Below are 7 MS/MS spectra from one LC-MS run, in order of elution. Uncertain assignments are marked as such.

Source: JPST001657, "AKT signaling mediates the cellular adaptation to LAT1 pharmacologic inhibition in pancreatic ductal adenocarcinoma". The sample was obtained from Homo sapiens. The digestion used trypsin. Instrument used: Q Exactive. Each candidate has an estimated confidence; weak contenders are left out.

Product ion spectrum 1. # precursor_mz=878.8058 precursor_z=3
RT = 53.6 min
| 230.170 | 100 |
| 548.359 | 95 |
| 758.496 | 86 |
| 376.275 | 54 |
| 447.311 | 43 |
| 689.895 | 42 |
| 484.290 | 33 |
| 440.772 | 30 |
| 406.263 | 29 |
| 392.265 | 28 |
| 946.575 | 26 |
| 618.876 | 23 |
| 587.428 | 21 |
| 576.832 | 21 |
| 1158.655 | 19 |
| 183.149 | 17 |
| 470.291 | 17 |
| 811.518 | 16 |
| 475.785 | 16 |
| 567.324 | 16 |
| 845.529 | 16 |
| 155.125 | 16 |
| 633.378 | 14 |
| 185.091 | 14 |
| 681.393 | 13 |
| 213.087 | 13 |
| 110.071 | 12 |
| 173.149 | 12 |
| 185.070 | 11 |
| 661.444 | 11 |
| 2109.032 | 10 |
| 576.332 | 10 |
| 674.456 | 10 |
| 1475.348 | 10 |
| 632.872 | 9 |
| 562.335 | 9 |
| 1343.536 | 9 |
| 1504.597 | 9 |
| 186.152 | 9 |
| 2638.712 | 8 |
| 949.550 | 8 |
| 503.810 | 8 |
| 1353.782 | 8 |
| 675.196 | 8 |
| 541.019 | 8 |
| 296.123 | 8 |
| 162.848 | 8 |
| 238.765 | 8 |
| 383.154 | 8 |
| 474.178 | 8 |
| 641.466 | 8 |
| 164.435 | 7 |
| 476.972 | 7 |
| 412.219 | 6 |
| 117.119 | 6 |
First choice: (+229.16)-K(+229.16)SHS(+79.97)SPSLNPDTSPITAK(+229.16)
Estimated probability: 0.80
Not ruled out: (+229.16)-K(+229.16)SHSS(+79.97)PSLNPDTSPITAK(+229.16) 0.15
Localization is not certain.
What each peak is, assuming the first: immonium H (110.07), int. SP (185.09), int. PD (213.09), tag ion (230.17), y1 (376.28), b3^2 (406.26), int. PSLN (412.22), b4-H3PO4^2 (440.77), y2 (447.31), b5-H3PO4^2 (484.29), y3 (548.36), b7-H3PO4^2 (576.33), b1 (587.43), b8-H3PO4^2 (632.87), b8-H3PO4^2 13C (633.38), y4 (661.44), b2 (674.46), b9-H3PO4^2 (689.90), y5 (758.50), b3 (811.52), y6 (845.53), y7 (946.58), y9 (1158.66)

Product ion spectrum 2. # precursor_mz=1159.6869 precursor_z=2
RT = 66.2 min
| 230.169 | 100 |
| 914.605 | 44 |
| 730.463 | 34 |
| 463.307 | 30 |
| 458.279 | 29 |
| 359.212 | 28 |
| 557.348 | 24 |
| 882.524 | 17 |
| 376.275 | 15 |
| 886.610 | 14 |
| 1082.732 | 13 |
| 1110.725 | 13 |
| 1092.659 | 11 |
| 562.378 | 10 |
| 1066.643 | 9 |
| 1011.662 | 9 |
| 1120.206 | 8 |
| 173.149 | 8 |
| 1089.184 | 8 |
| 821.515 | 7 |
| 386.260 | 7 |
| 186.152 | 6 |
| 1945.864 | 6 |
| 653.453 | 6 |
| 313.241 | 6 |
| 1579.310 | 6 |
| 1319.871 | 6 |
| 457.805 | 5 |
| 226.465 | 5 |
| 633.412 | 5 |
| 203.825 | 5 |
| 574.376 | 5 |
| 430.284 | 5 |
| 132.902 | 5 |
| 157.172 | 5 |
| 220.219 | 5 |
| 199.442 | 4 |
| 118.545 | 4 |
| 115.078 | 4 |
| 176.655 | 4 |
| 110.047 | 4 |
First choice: (+229.16)-EVVK(+229.16)PVPITS(+79.97)PAVSK(+229.16)
Estimated probability: 0.80
Not ruled out: (+229.16)-EVVK(+229.16)PVPIT(+79.97)SPAVSK(+229.16) 0.15
Localization is not certain.
What each peak is, assuming the first: tag ion (230.17), b1 (359.21), y1 (376.28), a2 (430.28), b2 (458.28), y2 (463.31), b3 (557.35), y3 (562.38), y4 (633.41), int. VVK(+229.16)P (653.45), y5 (730.46), a4 (886.61), b4 (914.61), b5 (1011.66), a6 (1082.73), b6 (1110.73)

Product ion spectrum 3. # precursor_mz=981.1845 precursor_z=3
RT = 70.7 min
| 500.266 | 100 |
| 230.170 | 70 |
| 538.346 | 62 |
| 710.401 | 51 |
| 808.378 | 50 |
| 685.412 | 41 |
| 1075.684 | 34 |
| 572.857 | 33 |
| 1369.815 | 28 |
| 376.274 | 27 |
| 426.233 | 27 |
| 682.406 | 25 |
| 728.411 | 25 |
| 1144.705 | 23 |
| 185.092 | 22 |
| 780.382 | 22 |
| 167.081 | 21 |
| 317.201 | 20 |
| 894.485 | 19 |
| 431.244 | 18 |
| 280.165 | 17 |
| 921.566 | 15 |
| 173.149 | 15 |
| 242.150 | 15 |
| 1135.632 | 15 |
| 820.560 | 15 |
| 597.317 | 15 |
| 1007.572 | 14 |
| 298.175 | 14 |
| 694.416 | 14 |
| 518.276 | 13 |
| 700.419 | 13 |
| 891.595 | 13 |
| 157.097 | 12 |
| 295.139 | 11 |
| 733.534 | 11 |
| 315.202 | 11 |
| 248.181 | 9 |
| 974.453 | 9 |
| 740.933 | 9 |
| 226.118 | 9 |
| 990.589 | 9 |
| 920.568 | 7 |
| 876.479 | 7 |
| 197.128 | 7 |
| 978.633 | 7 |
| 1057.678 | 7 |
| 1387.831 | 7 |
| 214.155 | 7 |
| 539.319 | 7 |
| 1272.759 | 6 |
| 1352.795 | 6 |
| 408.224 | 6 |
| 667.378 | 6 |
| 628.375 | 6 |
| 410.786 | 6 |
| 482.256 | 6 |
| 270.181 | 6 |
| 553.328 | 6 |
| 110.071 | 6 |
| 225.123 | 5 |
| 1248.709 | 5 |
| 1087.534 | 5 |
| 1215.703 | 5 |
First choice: (+229.16)-SNS(+79.97)PLPSIQLQPQS(+79.97)PSASK(+229.16)K(+229.16)
Estimated probability: 0.95
What each peak is: int. PS-CO (157.10), int. PS-H2O (167.08), int. PS (185.09), int. IQ-CO (214.16), int. QP (226.12), tag ion (230.17), int. IQ (242.15), int. LPS-H2O (280.17), int. LPS (298.18), b1 (317.20), y1 (376.27), y3^2 (410.79), int. PSIQ (426.23), b2 (431.24), b3-H3PO4 (500.27), y6^2 (538.35), int. PSIQL (539.32), y7-H3PO4^2 (572.86), b4-H3PO4 (597.32), int. PSIQLQ (667.38), y9-H3PO4^2 (685.41), int. PSASK(+229.16) (700.42), b5-H3PO4 (710.40), y2 (733.53), a5 (780.38), b5 (808.38), y3 (820.56), y4 (891.60), b7-H3PO4 (894.49), b7-H2O (974.45), y5 (978.63), b8-H3PO4 (1007.57), y6-H2O (1057.68), y6 (1075.68), b8-H2O (1087.53), b9-H3PO4 (1135.63), y7-H3PO4 (1144.71), b10-H3PO4 (1248.71), y8-H3PO4 (1272.76), y9-H3PO4 (1369.82)

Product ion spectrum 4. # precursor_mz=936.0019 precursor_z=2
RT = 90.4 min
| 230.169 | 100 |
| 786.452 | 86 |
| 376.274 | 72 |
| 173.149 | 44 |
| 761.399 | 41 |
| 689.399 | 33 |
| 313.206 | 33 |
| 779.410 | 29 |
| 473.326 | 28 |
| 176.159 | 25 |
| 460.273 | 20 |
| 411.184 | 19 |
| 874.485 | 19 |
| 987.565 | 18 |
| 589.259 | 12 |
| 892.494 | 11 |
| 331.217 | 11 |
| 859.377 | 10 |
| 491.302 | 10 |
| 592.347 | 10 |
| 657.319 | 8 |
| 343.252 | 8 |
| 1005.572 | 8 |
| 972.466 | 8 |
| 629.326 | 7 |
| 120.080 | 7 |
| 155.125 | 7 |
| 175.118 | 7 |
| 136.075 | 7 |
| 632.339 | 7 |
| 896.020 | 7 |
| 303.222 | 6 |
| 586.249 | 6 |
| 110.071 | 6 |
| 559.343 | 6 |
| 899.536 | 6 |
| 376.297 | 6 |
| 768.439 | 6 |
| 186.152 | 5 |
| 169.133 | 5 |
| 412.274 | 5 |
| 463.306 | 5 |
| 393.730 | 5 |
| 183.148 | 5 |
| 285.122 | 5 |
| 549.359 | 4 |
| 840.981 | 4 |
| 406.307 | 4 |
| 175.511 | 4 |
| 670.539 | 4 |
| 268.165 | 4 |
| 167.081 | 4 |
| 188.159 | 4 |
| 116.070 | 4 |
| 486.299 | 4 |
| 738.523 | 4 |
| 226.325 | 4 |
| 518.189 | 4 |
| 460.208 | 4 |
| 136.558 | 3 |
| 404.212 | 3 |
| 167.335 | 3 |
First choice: (+229.16)-T(+79.97)FVSDLLPPTDK(+229.16)
Estimated probability: 0.99
What each peak is: immonium F (120.08), tag ion (230.17), y1 (376.27), b1 (411.18), b2-H3PO4 (460.27), y2 (491.30), b3-H3PO4 (559.34), y3 (592.35), a3 (629.33), b3 (657.32), y4 (689.40), b5-H3PO4 (761.40), y5-H2O (768.44), y5 (786.45), b5 (859.38), b6-H3PO4 (874.49), y6 (899.54), b6 (972.47), b7-H3PO4 (987.57)

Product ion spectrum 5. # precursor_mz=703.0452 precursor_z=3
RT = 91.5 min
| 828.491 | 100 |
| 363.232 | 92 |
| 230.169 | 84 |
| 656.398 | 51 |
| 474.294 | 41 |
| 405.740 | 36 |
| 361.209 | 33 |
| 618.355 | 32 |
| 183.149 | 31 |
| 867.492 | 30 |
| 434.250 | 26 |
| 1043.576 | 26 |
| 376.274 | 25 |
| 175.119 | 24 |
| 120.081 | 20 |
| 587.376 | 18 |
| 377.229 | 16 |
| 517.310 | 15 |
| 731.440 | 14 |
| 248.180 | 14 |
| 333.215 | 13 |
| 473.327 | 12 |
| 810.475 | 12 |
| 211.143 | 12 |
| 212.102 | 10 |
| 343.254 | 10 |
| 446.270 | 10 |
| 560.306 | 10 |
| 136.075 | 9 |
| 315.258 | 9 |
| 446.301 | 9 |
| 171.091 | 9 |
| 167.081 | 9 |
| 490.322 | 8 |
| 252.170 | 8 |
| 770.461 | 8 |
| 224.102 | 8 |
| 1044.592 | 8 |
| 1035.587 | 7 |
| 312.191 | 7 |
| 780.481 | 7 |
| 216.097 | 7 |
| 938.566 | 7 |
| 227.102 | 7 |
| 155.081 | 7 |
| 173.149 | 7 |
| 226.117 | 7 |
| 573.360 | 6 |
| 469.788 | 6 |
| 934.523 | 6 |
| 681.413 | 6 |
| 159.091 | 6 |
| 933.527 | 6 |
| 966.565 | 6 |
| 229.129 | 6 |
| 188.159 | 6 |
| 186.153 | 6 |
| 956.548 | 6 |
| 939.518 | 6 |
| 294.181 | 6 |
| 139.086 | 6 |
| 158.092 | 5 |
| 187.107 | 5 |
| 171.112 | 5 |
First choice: (+229.16)-MLLS(+79.97)PGGVSQPLTASLAR
Estimated probability: 0.99
What each peak is: int. PG (155.08), y1-NH3 (158.09), y1 (175.12), int. PL-CO (183.15), int. VS (187.11), int. PL (211.14), int. PGG (212.10), int. SQ (216.10), int. QP (226.12), y2-NH3 (229.13), tag ion (230.17), int. PLT-H2O (294.18), int. PLT (312.19), a1 (333.22), b1 (361.21), y8-H2O^2 (405.74), y4 (446.27), a2 (446.30), b2 (474.29), y5 (517.31), b3 (587.38), y6 (618.36), b4-H3PO4 (656.40), y7 (731.44), b6-H3PO4 (810.48), y8 (828.49), b7-H3PO4 (867.49), y9-NH3 (939.52), y9 (956.55), b8-H3PO4 (966.57), y10 (1043.58)

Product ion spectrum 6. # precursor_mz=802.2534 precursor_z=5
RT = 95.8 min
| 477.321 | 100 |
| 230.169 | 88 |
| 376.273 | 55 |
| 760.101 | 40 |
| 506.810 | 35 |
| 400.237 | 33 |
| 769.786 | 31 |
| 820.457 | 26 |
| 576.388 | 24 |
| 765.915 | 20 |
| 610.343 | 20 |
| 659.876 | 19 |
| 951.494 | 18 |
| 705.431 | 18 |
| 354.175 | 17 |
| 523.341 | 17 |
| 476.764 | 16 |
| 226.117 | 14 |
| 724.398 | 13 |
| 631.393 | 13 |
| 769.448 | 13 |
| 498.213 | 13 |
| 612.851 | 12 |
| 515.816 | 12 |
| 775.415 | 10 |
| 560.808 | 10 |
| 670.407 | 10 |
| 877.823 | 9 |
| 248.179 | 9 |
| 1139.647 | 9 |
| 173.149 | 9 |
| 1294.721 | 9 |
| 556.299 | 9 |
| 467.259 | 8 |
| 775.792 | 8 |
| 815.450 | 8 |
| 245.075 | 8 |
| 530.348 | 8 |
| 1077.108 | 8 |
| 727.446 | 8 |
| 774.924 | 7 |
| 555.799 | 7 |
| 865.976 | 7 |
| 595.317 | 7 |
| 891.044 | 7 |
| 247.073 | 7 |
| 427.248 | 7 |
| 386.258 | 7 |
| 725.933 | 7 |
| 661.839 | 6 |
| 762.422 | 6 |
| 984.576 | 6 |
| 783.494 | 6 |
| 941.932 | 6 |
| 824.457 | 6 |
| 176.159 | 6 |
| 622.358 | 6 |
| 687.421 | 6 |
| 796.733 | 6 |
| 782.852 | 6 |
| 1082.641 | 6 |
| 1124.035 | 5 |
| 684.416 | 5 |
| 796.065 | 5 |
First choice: (+229.16)-TS(+79.97)PK(+229.16)PAVVETVTTAK(+229.16)PQQIQALMDEVTK(+229.16)
Estimated probability: 0.70
Not ruled out: (+229.16)-T(+79.97)SPK(+229.16)PAVVETVTTAK(+229.16)PQQIQALMDEVTK(+229.16) 0.25
Localization is not certain.
What each peak is, assuming the first: int. PQ (226.12), tag ion (230.17), int. DE (245.08), int. MD (247.07), int. PQQ (354.18), y1 (376.27), b2-H3PO4 (400.24), int. PQQI (467.26), b4^2 (476.76), y2 (477.32), b2 (498.21), int. TAK(+229.16) (530.35), b6^2 (560.81), y3 (576.39), int. PQQIQ (595.32), b7^2 (610.34), int. TTAK(+229.16) (631.39), b8^2 (659.88), y4-H2O (687.42), y4 (705.43), b9^2 (724.40), b10-H3PO4^2 (725.93), b15^3 (760.10), b10-H2O^2 (765.92), b10^2 (774.92), b11-H2O^2 (815.45), y5 (820.46), b11^2 (824.46), b12-H2O^2 (865.98), b18^3 (877.82), y6 (951.49), b15^2 (1139.65)

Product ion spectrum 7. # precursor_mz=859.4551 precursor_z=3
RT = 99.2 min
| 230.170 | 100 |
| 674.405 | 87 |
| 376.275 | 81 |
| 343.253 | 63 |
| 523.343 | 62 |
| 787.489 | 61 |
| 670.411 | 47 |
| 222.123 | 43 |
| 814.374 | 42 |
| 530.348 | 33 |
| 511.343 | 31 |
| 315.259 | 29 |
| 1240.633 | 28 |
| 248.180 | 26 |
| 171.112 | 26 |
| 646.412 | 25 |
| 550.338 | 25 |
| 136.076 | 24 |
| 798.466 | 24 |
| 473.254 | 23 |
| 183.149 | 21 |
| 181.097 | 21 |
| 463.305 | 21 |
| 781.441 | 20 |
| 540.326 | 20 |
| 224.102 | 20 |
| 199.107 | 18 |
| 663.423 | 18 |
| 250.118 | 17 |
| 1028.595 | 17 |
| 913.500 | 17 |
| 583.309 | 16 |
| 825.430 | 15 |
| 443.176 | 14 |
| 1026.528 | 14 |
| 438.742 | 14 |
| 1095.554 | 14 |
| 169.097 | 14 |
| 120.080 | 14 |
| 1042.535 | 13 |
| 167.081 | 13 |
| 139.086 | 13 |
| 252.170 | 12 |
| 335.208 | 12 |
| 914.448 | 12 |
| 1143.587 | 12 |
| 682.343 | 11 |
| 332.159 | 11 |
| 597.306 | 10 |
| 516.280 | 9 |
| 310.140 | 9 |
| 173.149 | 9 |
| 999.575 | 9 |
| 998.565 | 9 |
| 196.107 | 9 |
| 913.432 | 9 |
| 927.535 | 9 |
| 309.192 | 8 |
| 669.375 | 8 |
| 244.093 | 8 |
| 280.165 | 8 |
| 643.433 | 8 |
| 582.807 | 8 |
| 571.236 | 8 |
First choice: (+229.16)-LPAYLATS(+79.97)PIPTEDQFFK(+229.16)
Estimated probability: 0.65
Not ruled out: (+229.16)-LPAYLAT(+79.97)SPIPTEDQFFK(+229.16) 0.30
Localization is not certain.
What each peak is, assuming the first: immonium F (120.08), immonium Y (136.08), int. PA (169.10), int. PT-CO (171.11), int. PT-H2O (181.10), int. PT (199.11), tag ion (230.17), int. DQ (244.09), a1 (315.26), int. PAY (332.16), b1 (343.25), y1 (376.28), int. PTED (443.18), b3 (511.34), int. PAYLA (516.28), y2 (523.34), int. PTEDQ (571.24), a4 (646.41), y3 (670.41), b4 (674.41), y4-NH3 (781.44), b5 (787.49), y4 (798.47), y5 (913.50), b8-H3PO4 (1028.60), y6 (1042.54), y7 (1143.59), y8 (1240.63)